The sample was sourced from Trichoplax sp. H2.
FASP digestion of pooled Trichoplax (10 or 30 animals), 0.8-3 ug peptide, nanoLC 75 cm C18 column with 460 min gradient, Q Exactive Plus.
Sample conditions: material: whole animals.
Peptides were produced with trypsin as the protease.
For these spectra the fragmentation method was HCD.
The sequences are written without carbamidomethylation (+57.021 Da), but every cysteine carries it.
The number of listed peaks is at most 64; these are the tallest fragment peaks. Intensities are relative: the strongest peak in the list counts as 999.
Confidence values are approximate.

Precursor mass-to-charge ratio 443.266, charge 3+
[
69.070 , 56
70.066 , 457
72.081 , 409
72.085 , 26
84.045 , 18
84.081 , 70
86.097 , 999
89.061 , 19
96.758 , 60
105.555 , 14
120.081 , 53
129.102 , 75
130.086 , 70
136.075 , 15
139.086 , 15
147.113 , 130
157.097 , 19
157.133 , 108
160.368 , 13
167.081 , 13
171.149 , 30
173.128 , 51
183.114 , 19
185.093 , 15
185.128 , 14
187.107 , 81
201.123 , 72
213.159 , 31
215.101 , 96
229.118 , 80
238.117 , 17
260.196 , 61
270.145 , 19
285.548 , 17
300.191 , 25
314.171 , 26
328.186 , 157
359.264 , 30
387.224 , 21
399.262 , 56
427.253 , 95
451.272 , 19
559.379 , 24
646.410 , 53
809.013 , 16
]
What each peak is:
- y1 +K, 147.113
- y2 +I, 260.196
- y3 +V, 359.264
- y5 +SL, 559.379
- y6 +S, 646.410
- y9^2 +PSA, 451.272
- b2 +ID, 229.118
- b3 +V, 328.186
- b4 +V, 427.253
- y1-18, 129.102
- y1-17, 130.086
- a2, 201.123
- a3, 300.191
- a4, 399.262
- int(PS-28), 157.097
- int(PS-18), 167.081
- int(PS), 185.093
- int(DV-28), 187.107
- int(LV), 213.159
- int(DV), 215.101
- int(DVV), 314.171
- int(SSLV), 387.224
- P immonium, 70.066
- V immonium, 72.081
- K-17 immonium, 84.081
- L/I immonium, 86.097
Possible peptides:
#1 IDVVPSASSLVIK, probability 99%
Mods: none
Chemical formula: C60H106N14O19
Theoretical neutral mass: 1326.7759 Da
Explained intensity: 85%
Bond coverage: 8 of 12
Protein match: Large ribosomal subunit protein uL11 (TRIADDRAFT_63074, B3RKQ0)
Position in protein: 71-83